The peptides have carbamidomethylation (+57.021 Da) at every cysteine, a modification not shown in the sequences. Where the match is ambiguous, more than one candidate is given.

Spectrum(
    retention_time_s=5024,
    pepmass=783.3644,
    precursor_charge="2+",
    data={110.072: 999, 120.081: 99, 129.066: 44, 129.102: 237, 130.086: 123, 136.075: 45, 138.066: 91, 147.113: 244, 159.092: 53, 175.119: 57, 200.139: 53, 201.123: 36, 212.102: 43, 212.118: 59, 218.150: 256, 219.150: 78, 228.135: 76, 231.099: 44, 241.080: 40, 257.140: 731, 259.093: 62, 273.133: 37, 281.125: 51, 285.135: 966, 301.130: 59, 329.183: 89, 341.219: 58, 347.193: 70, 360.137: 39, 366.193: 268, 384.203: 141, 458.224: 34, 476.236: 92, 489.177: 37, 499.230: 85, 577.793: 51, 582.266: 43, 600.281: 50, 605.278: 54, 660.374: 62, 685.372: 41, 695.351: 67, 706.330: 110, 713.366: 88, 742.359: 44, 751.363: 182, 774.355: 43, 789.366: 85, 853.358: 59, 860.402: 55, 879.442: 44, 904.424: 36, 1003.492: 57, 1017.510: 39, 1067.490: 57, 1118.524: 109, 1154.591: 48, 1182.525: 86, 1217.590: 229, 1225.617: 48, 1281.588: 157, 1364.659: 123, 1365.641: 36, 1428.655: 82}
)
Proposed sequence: HFVDTIM[Oxidation]TEEEAK
How sure: 0.99
Next best: n/a
Formula: C67H104N16O25S | Calculated monoisotopic mass: 1564.7079 Da | Precursor error: +4.0 ppm | Cleavages seen: 12 of 12 | Taxon: Caenorhabditis elegans | Neutral mass: 1564.714 Da | Order not shown by the fragments: none
Assignments:
110.072,immonium H
285.135,b2
257.140,a2
366.193,b3-H2O
218.150,y2
147.113,y1
129.102,y1-H2O
1217.590,y11-CH4SO
751.363,precursor-CH4SO^2
1281.588,y11
384.203,b3
130.086,y1-NH3
1364.659,y12-CH4SO
706.330,y6
1118.524,y10-CH4SO
120.081,immonium F
476.236,y4
329.183,y3-H2O
713.366,b6
1182.525,y10
499.230,b4
789.366,y7-CH4SO
1428.655,y12
347.193,y3
695.351,b6-H2O
259.093,int. EE
853.358,y7
1003.492,y9-CH4SO
1067.490,y9
860.402,b7
605.278,y5
200.139,y2-H2O
600.281,b5
231.099,int. TE
582.266,b5-H2O
774.355,precursor-H2O^2
241.080,int. EE-H2O
201.123,y2-NH3
458.224,y4-H2O

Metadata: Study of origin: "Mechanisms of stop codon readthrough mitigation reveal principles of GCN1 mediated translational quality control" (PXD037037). Species listed for the study: Caenorhabditis elegans and Homo sapiens. Peptides were generated by digestion with trypsin. Instrument: Q Exactive HF, HCD.